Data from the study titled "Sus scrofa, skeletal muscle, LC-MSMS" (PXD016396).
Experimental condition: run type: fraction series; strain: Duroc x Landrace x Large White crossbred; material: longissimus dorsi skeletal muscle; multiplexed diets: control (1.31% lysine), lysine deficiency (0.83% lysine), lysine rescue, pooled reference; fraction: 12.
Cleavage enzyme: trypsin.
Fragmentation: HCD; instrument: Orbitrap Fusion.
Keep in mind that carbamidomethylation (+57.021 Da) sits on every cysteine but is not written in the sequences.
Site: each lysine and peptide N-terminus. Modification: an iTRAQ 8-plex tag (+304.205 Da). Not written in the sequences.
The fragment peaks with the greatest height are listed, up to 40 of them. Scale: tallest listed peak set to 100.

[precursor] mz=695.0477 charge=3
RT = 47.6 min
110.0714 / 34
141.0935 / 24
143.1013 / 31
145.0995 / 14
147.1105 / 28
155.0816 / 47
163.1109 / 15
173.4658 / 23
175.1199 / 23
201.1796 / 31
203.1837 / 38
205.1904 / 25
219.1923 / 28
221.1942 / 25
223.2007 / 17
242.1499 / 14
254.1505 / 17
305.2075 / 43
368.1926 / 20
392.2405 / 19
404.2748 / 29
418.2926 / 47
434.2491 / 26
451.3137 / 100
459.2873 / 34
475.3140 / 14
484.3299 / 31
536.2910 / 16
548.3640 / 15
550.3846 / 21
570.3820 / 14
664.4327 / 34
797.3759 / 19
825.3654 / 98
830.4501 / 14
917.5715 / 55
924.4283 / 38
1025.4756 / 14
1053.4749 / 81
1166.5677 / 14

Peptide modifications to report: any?
No, there is none to report.

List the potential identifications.
SSGCEVELPGVNVK [very strong]

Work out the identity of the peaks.
mz,ion
451.3137,y1
550.3846,y2
664.4327,y3
917.5715,y6
459.2873,y6²⁺
392.2405,b1
536.2910,b3
825.3654,b5
924.4283,b6
1053.4749,b7
1166.5677,b8
797.3759,a5
1025.4756,a7
155.0816,internal-PG
254.1505,internal-PGV
368.1926,internal-PGVN

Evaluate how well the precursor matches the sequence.
The calculated value is m/z 695.0486, and the resulting error is -1.3 ppm.

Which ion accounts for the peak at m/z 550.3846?
The annotation at m/z 550.3846 is y2, which stands for the last 2 residues (VK), charge 1+.

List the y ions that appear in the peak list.
y1, y2, y3 and y6.